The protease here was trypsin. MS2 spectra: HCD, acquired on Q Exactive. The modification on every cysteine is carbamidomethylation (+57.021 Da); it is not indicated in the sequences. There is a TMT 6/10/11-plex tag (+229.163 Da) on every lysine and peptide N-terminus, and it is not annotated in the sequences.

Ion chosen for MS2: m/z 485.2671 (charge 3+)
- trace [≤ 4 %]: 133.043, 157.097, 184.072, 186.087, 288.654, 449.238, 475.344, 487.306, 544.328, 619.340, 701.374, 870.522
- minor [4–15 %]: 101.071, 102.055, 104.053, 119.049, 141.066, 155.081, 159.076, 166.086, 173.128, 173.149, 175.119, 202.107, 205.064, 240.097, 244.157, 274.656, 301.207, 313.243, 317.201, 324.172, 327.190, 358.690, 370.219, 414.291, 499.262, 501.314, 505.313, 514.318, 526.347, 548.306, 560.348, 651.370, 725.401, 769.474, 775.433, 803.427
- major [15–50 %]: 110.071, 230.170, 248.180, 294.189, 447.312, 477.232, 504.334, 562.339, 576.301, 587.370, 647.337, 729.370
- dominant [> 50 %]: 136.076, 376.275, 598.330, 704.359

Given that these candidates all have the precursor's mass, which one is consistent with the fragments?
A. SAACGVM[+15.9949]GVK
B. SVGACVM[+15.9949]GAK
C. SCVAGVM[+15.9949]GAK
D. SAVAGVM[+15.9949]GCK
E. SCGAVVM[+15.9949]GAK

Best fit: C

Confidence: firm, 99%
Peak identities:
immonium M 104.053
immonium C(cam) 133.043
intact tag 230.170
y3-NH3(2+) 244.157
b1 317.201
y1 376.275
y2 447.312
a2 449.238
b2 477.232
y3-NH3 487.306
y3 504.334
a3 548.306
b3 576.301
y4-CH4SO 587.370
a4 619.340
b4 647.337
y4 651.370
b5 704.359
a6 775.433
b6 803.427